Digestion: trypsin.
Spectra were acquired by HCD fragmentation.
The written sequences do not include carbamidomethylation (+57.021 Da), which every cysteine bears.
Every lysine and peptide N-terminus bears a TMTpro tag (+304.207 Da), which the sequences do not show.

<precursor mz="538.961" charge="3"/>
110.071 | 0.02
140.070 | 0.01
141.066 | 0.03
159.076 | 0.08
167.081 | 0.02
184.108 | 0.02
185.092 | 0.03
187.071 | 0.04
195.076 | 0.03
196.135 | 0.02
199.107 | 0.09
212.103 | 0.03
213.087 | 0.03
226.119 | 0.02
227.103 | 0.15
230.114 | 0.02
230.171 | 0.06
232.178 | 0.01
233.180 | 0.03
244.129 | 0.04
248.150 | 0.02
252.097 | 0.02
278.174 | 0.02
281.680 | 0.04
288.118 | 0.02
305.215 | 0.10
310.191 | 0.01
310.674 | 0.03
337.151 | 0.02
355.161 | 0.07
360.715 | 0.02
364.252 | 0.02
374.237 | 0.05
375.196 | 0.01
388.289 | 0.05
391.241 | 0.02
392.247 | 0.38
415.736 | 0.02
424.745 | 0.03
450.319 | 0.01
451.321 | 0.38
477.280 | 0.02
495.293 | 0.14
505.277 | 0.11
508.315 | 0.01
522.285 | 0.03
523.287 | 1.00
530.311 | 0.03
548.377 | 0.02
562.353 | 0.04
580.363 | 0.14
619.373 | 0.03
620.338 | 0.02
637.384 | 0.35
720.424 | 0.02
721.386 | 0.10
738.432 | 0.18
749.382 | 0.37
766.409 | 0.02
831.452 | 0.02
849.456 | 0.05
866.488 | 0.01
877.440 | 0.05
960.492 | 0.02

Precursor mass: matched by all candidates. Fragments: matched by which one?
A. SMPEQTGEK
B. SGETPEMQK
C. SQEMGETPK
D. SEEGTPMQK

Answer: A
How many b and y ions does each candidate match? 10 for A, 2 for B, 3 for C and 2 for D.

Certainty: almost certain
Assigned peaks: [(523.29, "b2"), (392.25, "b1"), (451.32, "y1"), (749.38, "b4"), (637.38, "y3"), (738.43, "y4"), (227.10, "PE internal"), (495.29, "a2"), (580.36, "y2"), (505.28, "b2-H2O"), (305.22, "intact tag"), (721.39, "a4"), (199.11, "PE-CO internal"), (159.08, "TG internal"), (355.16, "PEQ internal"), (877.44, "b5"), (849.46, "y5-NH3"), (281.68, "y2-H2O 2+"), (187.07, "GE internal"), (562.35, "y2-H2O"), (212.10, "QT-H2O internal"), (424.75, "y5-H2O 2+"), (141.07, "TG-H2O internal"), (619.37, "y3-H2O"), (720.42, "y4-H2O"), (364.25, "a1"), (337.15, "PEQ-H2O internal"), (620.34, "b3"), (230.11, "QT internal"), (288.12, "TGE internal"), (360.72, "y4-H2O 2+"), (310.19, "y3-H2O 2+"), (866.49, "y5")]